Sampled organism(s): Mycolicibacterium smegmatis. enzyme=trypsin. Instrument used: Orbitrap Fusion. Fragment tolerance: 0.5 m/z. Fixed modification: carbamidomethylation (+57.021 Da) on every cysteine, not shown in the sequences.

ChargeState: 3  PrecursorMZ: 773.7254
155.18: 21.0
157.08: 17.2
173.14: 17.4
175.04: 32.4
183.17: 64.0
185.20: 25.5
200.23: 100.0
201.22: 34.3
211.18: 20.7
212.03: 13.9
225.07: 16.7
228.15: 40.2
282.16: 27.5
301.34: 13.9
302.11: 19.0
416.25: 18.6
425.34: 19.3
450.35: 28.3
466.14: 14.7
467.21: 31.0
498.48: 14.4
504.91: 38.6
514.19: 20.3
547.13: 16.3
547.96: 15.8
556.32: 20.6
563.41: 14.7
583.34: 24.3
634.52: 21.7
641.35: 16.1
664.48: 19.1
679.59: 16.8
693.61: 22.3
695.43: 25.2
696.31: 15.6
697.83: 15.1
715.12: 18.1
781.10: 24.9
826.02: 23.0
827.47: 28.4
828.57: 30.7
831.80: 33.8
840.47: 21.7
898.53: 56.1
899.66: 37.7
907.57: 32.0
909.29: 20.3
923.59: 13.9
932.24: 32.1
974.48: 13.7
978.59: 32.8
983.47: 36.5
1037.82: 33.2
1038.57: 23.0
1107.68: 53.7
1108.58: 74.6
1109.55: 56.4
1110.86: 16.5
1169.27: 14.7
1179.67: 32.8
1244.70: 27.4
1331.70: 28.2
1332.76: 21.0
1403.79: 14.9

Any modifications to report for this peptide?
None.

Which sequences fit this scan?
NLQTAEIFASHEALVLDYER (very high, 99%)

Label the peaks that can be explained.
175.04 (y1), 467.21 (y3), 695.43 (y5), 907.57 (y7), 978.59 (y8), 1107.68 (y9), 1244.70 (y10), 1331.70 (y11), 831.80 (y14^2), 932.24 (y16^2), 228.15 (b2), 157.08 (y1-H2O), 211.18 (b2-NH3), 200.23 (a2), 1332.76 (y11 iso1)

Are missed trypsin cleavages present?
There are none.

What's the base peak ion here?
The peak at m/z 200.23 is a2: the first 2 residues (NL), charge 1+, minus CO.

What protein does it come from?
Phospho-2-dehydro-3-deoxyheptonate aldolase AroG (aroG, A0R033), residues 237 to 256.